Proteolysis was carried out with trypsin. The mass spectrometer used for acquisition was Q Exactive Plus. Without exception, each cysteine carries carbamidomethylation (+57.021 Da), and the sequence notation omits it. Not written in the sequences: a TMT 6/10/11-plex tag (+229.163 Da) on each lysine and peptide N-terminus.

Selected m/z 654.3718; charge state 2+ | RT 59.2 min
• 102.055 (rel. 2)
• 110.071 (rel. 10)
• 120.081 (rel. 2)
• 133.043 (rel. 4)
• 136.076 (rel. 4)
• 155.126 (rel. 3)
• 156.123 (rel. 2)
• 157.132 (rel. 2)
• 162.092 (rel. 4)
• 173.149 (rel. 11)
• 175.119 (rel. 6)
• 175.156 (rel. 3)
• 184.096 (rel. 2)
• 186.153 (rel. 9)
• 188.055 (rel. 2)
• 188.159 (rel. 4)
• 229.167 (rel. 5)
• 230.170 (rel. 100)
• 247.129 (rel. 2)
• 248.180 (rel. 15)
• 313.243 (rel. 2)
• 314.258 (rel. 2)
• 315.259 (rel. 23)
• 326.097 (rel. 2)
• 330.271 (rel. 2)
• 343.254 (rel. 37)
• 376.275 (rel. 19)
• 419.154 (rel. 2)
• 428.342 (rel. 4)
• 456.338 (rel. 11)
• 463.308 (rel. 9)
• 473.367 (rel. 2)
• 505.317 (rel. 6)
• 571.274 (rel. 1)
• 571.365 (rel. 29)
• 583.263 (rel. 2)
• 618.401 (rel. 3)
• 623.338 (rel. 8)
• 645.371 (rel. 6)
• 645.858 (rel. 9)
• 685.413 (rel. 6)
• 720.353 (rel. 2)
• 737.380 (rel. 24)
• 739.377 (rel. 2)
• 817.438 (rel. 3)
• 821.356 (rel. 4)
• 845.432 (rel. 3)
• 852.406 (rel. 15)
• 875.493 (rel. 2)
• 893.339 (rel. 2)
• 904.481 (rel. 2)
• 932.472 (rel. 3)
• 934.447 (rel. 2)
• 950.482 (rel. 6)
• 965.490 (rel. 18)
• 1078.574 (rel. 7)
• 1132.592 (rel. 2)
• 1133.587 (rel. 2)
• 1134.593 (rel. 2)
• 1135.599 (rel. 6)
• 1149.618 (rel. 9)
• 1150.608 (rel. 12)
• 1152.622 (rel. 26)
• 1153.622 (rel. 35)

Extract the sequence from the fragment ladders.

The precursor, m/z 654.3718 with charge state 2+, has neutral mass 1306.729 Da.

y series from the C-terminal end, starting value H2O + H+ (19.018):
y1 376.275: +357.257 = K(+229.16)
y2 463.308: +87.033 = S
y3 623.338: +160.030 = C(+57.02)
y4 737.380: +114.042 = N
y5 852.406: +115.026 = D
y6 965.490: +113.084 = L/I
Step from the last y ion to MH+: 342.25 = L/I with the terminal +229.16

The b-ion series, read from the N-terminus, with a start of 1.007 (one proton):
b1 343.254: +342.247 = L/I with the terminal +229.16
b2 456.338: +113.084 = L/I
b3 571.365: +115.027 = D
b4 685.413: +114.048 = N
b5 845.432: +160.019 = C(+57.02)
b6 932.472: +87.040 = S
Subtract the last b ion from the whole peptide (MH+, less water): 357.25 = K(+229.16)

Peptide: LIDNCSK | calculated mass: 1306.732 Da. These steps cannot tell L from I.

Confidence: near certain
Marked peaks: 133.043 imm. C(cam) | 230.170 cleaved tag | 315.259 a1+ | 343.254 b1+ | 376.275 y1+ | 428.342 a2+ | 456.338 b2+ | 463.308 y2+ | 571.365 b3+ | 623.338 y3+ | 645.371 p-H2O++ | 645.858 p-NH3++ | 685.413 b4+ | 720.353 y4-NH3+ | 737.380 y4+ | 817.438 a5+ | 845.432 b5+ | 852.406 y5+ | 904.481 a6+ | 932.472 b6+ | 965.490 y6+